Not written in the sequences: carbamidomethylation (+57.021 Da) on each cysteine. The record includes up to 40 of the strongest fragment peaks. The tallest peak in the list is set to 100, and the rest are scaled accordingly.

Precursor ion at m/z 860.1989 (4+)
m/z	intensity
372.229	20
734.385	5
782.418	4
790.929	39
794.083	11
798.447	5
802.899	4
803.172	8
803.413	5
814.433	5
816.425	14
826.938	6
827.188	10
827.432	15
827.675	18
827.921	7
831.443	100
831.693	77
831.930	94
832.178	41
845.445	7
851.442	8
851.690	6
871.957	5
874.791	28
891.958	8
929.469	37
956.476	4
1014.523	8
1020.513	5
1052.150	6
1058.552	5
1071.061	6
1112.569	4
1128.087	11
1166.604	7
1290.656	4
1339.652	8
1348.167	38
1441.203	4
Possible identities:
1) DKTSLRDIERAIQESDIGINPNNDGERIRL, almost certain, 99%
Modifications: none
Molecular formula: C142H241N47O52
Theoretical neutral mass: 3436.7659 Da
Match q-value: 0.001
From protein: Ribosome-recycling factor, chloroplastic (CHLRE_03g156050v5, A0A2K3DW10)
Taxon: Chlamydomonas reinhardtii
Neutral mass: 3436.766 Da
Residues whose order the peaks leave open: K2-D7, I8-E9, A11-I12, P21-N23, G25-E26, R27-L30
Fragment annotation: [(372.229, "y6++"), (734.385, "y13++"), (782.418, "y14-NH3++"), (790.929, "y14++"), (794.083, "y21+++"), (816.425, "b7"), (831.443, "y29++++"), (831.693, "y29++++ 13C"), (871.957, "b15++"), (874.791, "y23+++"), (891.958, "y16++"), (929.469, "b16++"), (956.476, "y17++"), (1014.523, "b18++"), (1020.513, "y18++"), (1058.552, "b9"), (1071.061, "b19++"), (1112.569, "y20++"), (1128.087, "b20++"), (1166.604, "y10-NH3"), (1290.656, "b23++"), (1339.652, "b24-NH3++"), (1348.167, "b24++"), (1441.203, "b26++")]

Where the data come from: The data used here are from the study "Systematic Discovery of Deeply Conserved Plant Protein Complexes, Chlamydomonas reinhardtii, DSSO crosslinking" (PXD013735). Organism of origin: Chlamydomonas reinhardtii. The sample: run type: fraction series; strain: UTEX 90; material: whole-cell native extract; treatment: DSSO crosslinking (0.5 mM, 1 hour); extract: size exclusion chromatography fraction of native extract; fraction: SEC fraction 14. Protease: chymotrypsin. Tandem mass spectra were obtained on Orbitrap Fusion Lumos by means of CID fragmentation.